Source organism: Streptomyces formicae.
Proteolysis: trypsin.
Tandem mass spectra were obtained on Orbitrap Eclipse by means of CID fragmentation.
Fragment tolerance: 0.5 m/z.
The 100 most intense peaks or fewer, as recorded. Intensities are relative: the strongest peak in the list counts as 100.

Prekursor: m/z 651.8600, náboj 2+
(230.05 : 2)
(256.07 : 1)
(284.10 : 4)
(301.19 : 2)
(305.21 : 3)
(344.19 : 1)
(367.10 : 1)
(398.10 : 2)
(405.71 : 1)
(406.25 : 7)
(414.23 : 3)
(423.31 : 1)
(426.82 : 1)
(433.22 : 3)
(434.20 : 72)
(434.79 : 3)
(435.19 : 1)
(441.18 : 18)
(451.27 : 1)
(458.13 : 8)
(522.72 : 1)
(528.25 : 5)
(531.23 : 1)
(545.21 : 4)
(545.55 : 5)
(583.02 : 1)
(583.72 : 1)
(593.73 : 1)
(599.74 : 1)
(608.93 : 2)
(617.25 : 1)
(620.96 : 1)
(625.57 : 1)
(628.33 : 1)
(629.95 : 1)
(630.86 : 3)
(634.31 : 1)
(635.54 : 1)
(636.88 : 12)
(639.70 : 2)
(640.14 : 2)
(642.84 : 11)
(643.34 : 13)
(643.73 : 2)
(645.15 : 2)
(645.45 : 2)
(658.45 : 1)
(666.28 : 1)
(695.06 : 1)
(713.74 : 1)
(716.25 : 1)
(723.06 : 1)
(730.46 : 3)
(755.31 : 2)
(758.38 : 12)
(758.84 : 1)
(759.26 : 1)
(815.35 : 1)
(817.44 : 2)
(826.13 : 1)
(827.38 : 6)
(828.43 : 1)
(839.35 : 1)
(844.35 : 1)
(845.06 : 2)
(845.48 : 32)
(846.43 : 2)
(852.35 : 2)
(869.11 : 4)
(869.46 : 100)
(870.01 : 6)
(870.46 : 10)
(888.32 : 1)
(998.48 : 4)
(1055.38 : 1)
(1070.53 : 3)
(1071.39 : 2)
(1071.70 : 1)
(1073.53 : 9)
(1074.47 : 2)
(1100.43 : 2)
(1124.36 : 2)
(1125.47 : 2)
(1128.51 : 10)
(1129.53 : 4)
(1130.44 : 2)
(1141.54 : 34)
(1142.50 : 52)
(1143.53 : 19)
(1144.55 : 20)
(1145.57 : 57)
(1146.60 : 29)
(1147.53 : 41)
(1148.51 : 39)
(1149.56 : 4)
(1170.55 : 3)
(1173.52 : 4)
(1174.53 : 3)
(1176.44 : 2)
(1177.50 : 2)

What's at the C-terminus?
R, arginine.

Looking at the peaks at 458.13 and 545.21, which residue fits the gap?
The difference is 87.08, which corresponds to serine (S), residue mass 87.03.

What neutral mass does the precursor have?
The expression (m/z − 1.00728) × 2 evaluates to 1301.705 Da.

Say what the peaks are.
a_1 406.25
b_1 434.20
y_3-NH3 441.18
y_3 458.13
y_4-NH3 528.25
y_4 545.21
precursor-H2O++ 642.84
b_3 645.45
a_4 730.46
y_6-NH3 755.31
b_4 758.38
b_5-H2O 827.38
b_5 845.48
b_5 M+1 846.43
y_7 869.46
b_7 1128.51
b_7 M+1 1129.53

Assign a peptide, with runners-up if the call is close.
{"[+304.2071]-EPNISPWR": 0.98}